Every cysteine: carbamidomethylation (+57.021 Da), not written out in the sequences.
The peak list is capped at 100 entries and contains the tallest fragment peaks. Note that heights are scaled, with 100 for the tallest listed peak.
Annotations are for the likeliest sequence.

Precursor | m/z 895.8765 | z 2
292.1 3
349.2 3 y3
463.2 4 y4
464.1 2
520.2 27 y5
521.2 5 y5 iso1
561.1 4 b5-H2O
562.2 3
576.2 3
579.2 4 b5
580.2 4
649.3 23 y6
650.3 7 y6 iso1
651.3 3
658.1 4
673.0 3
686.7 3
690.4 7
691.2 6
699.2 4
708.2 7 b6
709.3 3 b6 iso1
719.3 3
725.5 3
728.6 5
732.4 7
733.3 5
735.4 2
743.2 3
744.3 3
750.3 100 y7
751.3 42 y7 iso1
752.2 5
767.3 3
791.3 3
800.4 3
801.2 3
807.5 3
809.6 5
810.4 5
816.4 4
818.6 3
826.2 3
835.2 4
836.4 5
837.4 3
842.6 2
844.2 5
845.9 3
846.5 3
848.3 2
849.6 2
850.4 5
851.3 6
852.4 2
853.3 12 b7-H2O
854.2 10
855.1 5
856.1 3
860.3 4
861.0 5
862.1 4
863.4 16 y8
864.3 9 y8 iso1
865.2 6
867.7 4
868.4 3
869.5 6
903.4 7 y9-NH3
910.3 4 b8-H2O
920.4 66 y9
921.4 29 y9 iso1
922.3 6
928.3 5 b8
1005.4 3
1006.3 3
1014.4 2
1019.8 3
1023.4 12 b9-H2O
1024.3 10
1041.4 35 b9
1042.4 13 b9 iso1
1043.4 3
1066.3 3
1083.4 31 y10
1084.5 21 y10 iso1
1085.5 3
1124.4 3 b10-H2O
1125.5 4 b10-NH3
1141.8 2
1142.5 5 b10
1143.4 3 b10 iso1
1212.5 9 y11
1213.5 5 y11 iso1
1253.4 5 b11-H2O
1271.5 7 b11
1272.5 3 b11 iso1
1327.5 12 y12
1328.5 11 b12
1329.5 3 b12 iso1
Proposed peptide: GDYQDEYGITEGNSSR (prob. 99%)
Modified residues: none
Chemical formula: C73H107N21O32
Cleavages seen: 10 of 15
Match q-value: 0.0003
Measured neutral mass: 1789.738 Da
Residues whose order the peaks leave open: G1-Q4, S14-R16

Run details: Species sampled: Trypanosoma cruzi Dm28c. Experimental condition: strain: Dm28c; treatment: pull-down bait TcSub2. The proteins had been digested by trypsin. Source instrument: LTQ Orbitrap XL ETD. Low-resolution MS/MS; allow 0.5 m/z on fragment masses.